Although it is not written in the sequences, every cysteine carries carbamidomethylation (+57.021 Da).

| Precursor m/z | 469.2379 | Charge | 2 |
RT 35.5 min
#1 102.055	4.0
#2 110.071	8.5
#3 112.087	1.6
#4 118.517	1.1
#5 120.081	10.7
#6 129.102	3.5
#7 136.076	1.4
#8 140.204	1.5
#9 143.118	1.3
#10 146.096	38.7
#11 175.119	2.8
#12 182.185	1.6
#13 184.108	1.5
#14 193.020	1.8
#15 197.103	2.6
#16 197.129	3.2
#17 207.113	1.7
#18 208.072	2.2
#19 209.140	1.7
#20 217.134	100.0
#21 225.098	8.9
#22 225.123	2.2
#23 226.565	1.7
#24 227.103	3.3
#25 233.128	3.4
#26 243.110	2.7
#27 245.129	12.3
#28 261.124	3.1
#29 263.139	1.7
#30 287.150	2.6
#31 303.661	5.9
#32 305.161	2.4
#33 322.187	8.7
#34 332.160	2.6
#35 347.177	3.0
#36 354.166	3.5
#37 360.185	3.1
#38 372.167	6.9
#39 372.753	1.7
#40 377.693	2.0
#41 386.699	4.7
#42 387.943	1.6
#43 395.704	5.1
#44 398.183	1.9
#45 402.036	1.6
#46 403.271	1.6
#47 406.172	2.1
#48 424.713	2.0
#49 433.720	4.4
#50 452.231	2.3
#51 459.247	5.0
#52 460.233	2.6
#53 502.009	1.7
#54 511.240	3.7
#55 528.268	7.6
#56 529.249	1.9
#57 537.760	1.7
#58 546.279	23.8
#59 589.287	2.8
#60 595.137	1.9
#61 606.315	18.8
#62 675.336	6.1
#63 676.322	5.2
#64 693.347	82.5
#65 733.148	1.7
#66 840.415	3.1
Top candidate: (+26)-AFSHFRF
Conf.: favoured, 80%
Other contenders: none close
Precursor neutral mass: 936.461 Da
Peaks accounted for:
- 322.187: y2
- 606.315: y4
- 303.661: y4²⁺
- 693.347: y5
- 347.177: y5²⁺
- 840.415: y6
- 245.129: b2
- 332.160: b3
- 386.699: b6²⁺
- 305.161: y2-NH3
- 452.231: y3-NH3
- 589.287: y4-NH3
- 675.336: y5-H2O
- 676.322: y5-NH3
- 377.693: b6-H2O²⁺
- 217.134: a2
- 460.233: precursor-H2O²⁺
- 197.103: internal-SH-CO
- 225.098: internal-SH
- 372.167: internal-FSH
- 528.268: internal-SHFR
- 110.071: imm H
- 112.087: imm R-NH3
- 120.081: imm F

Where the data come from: Species sampled: Flavobacterium johnsoniae UW101. Recorded for this sample: strain: UW101; extract: SDS-PAGE gel bands, trypsin digest. The protease used was trypsin. The mass spectrometer was Orbitrap Fusion Lumos.